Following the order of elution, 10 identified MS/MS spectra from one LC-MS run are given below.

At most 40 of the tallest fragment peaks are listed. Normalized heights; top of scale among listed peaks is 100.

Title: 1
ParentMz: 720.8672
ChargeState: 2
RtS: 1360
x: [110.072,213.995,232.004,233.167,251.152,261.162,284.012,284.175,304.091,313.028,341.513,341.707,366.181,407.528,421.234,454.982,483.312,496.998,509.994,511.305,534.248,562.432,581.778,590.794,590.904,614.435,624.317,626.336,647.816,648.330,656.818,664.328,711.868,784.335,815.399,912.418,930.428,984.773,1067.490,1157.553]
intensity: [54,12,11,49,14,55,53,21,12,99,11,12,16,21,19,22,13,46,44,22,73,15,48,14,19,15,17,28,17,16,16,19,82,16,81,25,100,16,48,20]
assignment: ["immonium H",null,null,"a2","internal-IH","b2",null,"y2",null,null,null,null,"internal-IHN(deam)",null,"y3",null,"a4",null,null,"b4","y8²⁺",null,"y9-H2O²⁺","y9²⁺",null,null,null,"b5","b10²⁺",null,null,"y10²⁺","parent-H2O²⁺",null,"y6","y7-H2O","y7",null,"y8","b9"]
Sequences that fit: {"LFIHN(deam)HEQHHK": "99%"}
Modified residues: deamidation on N5 | Elemental formula: C65H93N21O17 | Matched intensity: 63% | Cleavages seen: 8 of 10 | Species: Homo sapiens | Measured neutral mass: 1439.720 Da

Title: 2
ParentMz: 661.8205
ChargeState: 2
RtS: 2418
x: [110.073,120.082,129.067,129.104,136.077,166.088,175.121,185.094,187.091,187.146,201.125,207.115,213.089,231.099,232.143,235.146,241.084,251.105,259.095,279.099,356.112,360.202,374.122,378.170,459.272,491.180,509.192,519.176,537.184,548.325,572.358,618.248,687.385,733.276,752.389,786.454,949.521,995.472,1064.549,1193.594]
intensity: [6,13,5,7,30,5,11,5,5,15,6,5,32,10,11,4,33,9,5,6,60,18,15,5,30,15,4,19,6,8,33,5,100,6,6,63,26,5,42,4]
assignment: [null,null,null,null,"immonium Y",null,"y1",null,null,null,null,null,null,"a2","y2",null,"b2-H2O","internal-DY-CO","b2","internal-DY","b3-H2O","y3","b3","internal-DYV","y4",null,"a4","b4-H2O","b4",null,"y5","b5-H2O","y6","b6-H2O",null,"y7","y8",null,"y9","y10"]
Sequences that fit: {"(ac)-SEDYVDIVQGR": "99%"}
Modified residues: acetylation on the N-terminus | Elemental formula: C56H87N15O22 | Matched intensity: 80% | Cleavages seen: 10 of 10 | Species: Homo sapiens | Measured neutral mass: 1321.626 Da

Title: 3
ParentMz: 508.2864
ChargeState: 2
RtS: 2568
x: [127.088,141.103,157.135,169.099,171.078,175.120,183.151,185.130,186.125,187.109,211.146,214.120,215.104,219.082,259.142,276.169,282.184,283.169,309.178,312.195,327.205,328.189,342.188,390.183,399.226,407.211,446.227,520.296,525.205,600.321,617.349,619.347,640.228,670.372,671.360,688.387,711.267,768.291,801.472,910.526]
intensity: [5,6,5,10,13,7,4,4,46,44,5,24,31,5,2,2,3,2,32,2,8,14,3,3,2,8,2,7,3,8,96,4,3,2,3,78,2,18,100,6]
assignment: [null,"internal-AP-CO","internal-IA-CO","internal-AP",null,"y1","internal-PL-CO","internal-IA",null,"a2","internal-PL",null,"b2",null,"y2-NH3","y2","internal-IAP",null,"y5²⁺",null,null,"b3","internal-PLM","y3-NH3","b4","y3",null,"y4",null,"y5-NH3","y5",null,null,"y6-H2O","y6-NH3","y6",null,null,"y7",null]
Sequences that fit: {"N(deam)VIAPLMTR": "99%"}
Modified residues: deamidation on N1 | Elemental formula: C44H78N12O13S | Matched intensity: 77% | Cleavages seen: 7 of 8 | Species: Homo sapiens | Measured neutral mass: 1014.558 Da

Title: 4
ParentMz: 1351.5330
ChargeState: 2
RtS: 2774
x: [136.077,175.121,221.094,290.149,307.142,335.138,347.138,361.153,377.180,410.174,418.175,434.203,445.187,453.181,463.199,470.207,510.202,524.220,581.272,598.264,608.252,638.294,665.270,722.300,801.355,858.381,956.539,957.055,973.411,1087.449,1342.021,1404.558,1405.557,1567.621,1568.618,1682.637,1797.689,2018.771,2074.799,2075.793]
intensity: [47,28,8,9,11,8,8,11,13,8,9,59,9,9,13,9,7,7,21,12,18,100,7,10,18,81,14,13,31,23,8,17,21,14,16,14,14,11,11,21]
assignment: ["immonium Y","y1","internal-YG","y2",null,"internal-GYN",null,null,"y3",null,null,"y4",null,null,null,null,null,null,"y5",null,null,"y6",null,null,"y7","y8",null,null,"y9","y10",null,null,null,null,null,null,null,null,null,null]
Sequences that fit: {"(ac)-GAYGGGYGGYDDYGGYNDGYGFGSDR": "90%"}
Modified residues: acetylation on the N-terminus | Elemental formula: C119H148N30O44 | Matched intensity: 58% | Cleavages seen: 10 of 25 | Species: Homo sapiens | Measured neutral mass: 2701.051 Da

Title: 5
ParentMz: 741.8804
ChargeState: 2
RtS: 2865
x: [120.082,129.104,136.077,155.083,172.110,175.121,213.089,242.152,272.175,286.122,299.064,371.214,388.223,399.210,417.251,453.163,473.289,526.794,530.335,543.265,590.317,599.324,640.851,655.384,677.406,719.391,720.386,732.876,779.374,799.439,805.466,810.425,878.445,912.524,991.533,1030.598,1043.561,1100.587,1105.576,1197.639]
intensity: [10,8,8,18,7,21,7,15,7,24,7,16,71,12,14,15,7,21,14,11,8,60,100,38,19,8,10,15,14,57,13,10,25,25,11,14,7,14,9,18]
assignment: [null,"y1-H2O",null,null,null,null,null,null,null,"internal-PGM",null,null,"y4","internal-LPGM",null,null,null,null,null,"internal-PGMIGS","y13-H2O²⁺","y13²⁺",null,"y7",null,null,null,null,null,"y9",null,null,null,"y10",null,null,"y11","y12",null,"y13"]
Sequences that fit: {"DGLPGMIGSPGLPGSK": "90%"}
Modified residues: none | Elemental formula: C64H107N17O21S | Matched intensity: 45% | Cleavages seen: 7 of 15 | Species: Homo sapiens | Measured neutral mass: 1481.746 Da

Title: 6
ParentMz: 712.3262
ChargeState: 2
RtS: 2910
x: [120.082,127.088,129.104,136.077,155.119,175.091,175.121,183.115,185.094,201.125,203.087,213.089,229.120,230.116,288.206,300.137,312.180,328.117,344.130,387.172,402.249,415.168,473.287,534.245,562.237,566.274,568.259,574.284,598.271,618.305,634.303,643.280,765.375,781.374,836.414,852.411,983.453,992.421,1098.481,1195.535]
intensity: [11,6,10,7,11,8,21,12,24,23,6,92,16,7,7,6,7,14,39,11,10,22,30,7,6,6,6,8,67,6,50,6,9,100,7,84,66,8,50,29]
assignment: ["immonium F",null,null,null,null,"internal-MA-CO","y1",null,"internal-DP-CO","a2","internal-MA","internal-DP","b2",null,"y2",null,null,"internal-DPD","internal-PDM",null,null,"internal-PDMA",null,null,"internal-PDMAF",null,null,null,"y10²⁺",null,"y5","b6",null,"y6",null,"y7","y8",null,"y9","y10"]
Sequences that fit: {"LDPDMAFC(cam)AN(deam)IR": "99%"}
Modified residues: carbamidomethylation on C8 and deamidation on N10 | Elemental formula: C60H94N16O20S2 | Matched intensity: 81% | Cleavages seen: 8 of 11 | Species: Homo sapiens | Measured neutral mass: 1422.638 Da

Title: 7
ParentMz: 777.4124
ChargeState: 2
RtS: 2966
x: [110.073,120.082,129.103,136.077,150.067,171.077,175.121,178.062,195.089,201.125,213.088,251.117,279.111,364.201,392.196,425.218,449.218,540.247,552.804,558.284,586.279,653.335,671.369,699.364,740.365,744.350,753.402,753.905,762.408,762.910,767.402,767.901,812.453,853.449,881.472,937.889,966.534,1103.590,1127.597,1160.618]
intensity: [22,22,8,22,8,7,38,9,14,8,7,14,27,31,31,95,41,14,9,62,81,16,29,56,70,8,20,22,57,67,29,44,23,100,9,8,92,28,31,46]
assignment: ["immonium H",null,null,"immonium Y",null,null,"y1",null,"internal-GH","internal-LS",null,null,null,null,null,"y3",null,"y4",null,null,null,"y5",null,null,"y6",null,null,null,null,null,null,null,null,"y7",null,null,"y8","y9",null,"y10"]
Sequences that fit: {"(ac)-HTLGHLLSLDSYR": "99%"}
Modified residues: acetylation on the N-terminus | Elemental formula: C69H108N20O21 | Matched intensity: 43% | Cleavages seen: 9 of 12 | Species: Homo sapiens | Measured neutral mass: 1552.810 Da

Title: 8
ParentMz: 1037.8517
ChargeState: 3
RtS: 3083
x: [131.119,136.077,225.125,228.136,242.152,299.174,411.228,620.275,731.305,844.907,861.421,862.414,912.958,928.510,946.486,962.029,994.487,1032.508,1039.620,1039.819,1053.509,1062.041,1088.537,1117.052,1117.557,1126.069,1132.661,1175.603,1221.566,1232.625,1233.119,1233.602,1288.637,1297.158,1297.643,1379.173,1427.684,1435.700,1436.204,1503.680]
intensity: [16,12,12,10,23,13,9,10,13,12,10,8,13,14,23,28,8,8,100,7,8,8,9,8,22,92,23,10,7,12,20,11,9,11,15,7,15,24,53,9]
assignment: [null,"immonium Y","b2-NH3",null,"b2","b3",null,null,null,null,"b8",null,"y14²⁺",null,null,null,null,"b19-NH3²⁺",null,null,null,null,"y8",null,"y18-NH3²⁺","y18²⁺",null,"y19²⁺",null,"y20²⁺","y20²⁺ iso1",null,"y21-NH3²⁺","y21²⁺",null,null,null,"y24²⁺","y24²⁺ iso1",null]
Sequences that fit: {"IQGGYENVPTIDIHMNQIGFEREWHK": "90%"}
Modified residues: none | Elemental formula: C139H207N39O41S | Matched intensity: 49% | Cleavages seen: 8 of 25 | Species: Homo sapiens | Measured neutral mass: 3110.533 Da

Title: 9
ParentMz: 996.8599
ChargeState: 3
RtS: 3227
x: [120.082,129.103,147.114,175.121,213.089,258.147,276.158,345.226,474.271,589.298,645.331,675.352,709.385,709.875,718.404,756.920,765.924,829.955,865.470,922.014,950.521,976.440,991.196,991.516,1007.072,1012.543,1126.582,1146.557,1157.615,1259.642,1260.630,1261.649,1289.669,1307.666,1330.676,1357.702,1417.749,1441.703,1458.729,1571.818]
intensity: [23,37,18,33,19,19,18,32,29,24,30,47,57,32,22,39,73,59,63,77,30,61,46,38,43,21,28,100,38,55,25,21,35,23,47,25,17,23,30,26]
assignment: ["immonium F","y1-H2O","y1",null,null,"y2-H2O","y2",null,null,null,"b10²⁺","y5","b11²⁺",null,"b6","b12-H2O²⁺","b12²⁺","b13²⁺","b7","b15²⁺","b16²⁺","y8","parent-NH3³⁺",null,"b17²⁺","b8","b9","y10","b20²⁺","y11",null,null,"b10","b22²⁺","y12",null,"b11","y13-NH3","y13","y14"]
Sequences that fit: {"FKRSAQFFNYKIQALGLGEDWNVEK": "99%"}
Modified residues: none | Elemental formula: C139H206N36O38 | Matched intensity: 81% | Cleavages seen: 16 of 24 | Species: Homo sapiens | Measured neutral mass: 2987.558 Da

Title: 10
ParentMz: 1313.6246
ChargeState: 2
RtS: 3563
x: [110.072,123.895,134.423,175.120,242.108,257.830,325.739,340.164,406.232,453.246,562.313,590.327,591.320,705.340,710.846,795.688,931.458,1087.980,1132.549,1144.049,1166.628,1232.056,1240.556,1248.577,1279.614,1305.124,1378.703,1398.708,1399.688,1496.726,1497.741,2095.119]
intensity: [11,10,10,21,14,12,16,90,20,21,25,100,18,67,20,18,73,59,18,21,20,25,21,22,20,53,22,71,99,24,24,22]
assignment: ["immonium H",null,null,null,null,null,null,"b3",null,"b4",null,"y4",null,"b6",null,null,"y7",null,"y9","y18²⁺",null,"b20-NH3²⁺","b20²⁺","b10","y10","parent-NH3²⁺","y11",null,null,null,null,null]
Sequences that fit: {"TTHLHN(deam)DLWEVFSNPEDWKEK": "90%"}
Modified residues: deamidation on N6 | Elemental formula: C119H168N30O38 | Matched intensity: 53% | Cleavages seen: 9 of 20 | Species: Homo sapiens | Measured neutral mass: 2625.235 Da

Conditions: Species sampled: Homo sapiens. The peptides come from proteins digested with trypsin. For these spectra the fragmentation method was HCD.